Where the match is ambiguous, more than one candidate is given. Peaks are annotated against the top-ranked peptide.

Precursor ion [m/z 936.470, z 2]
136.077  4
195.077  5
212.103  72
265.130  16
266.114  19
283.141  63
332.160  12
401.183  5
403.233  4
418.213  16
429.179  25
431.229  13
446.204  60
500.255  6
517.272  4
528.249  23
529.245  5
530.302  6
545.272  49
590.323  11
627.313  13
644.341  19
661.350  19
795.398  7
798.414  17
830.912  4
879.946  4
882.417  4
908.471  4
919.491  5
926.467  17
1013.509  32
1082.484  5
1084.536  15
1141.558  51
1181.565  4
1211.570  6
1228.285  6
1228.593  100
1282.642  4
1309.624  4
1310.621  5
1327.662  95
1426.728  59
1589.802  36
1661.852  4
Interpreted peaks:
ion	m/z
y14+	1228.59
y15+	1327.66
b2+	212.10
b3+	283.14
b4+	446.20
y16+	1426.73
y13+	1141.56
b5+	545.27
y17+	1589.80
y11+	1013.51
b4-NH3+	429.18
b5-NH3+	528.25
b6+	644.34
b3-NH3+	266.11
y7+	661.35
y8+	798.41
y10+	926.47
b3-H2O+	265.13
y12+	1084.54
b6-NH3+	627.31
internal PAYV	431.23
internal PAY	332.16
y6+	590.32
y17++	795.40
internal PAYVV	530.30
b13+	1211.57
b2-NH3+	195.08
y15-NH3+	1310.62
y10-H2O+	908.47
imm(Y)	136.08
y18++	830.91
Rank 1: NPAYVVSGASGAHAATAAEK (0.99)
PTMs: none
Share of listed intensity explained: 92%
Bonds covered: 12 of 19
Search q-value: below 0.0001
Taxon: Brucella abortus
Neutral mass: 1870.925 Da
Residues whose order the peaks leave open: N1-P2, G11-A12, A15-K20

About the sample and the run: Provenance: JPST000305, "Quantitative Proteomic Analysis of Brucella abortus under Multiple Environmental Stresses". The specimen is from Brucella abortus. Sample details: strain: 104-M; material: cells. Digestion protease: trypsin. The data come from Q Exactive.